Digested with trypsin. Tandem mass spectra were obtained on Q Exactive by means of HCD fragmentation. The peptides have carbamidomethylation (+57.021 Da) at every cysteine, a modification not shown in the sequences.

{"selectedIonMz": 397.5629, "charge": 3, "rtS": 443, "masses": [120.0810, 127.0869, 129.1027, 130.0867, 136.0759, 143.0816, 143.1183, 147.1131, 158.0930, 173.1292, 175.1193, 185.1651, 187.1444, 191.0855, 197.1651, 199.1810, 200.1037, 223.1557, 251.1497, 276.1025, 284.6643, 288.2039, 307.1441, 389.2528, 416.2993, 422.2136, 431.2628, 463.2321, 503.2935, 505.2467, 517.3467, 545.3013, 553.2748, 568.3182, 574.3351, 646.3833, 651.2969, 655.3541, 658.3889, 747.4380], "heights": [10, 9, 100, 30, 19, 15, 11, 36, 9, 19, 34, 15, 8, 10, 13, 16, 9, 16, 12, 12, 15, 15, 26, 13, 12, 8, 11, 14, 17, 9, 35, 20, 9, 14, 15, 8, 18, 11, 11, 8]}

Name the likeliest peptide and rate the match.
1. KISDTETIRK (prob. 99%)

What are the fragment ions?
129.1027  y1-H2O
147.1131  y1
517.3467  y4
130.0867  y1-NH3
416.2993  y3
646.3833  y5
747.4380  y6

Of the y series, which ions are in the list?
y1, y3, y4, y5 and y6.

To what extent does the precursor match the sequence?
The m/z should be 397.5628 in theory, so the error is +0.2 ppm.